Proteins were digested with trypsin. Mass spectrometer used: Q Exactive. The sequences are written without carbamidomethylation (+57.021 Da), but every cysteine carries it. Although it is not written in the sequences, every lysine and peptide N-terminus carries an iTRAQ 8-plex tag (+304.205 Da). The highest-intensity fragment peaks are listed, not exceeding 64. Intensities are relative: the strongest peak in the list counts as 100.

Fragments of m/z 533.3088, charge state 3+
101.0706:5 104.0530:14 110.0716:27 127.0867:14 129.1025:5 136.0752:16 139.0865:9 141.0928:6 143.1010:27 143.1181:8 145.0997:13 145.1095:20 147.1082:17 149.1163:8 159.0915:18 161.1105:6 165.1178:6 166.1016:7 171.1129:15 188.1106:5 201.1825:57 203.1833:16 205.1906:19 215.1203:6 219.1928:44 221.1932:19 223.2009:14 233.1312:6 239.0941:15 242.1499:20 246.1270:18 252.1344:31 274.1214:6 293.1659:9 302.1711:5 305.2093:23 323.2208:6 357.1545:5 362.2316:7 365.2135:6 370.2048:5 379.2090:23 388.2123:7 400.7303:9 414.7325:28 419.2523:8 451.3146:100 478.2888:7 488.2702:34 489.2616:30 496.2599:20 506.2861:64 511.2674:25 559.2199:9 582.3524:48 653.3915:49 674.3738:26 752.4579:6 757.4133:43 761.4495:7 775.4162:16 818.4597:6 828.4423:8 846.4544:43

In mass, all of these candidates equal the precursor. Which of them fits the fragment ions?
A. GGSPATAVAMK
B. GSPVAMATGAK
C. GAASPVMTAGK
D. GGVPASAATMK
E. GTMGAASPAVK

Pick A, GGSPATAVAMK. Matched ions (b and y): 10 for A, 2 for B, 2 for C, 4 for D and 2 for E.

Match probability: 0.99
Annotation:
imm M: 104.0530
internal AVA: 242.1499
tag ion: 305.2093
b1: 362.2316
b2: 419.2523
y1: 451.3146
a3: 478.2888
b3-H2O: 488.2702
b3: 506.2861
y2: 582.3524
y3: 653.3915
b5: 674.3738
y4: 752.4579
b6-H2O: 757.4133
b6: 775.4162
a7: 818.4597
b7-H2O: 828.4423
b7: 846.4544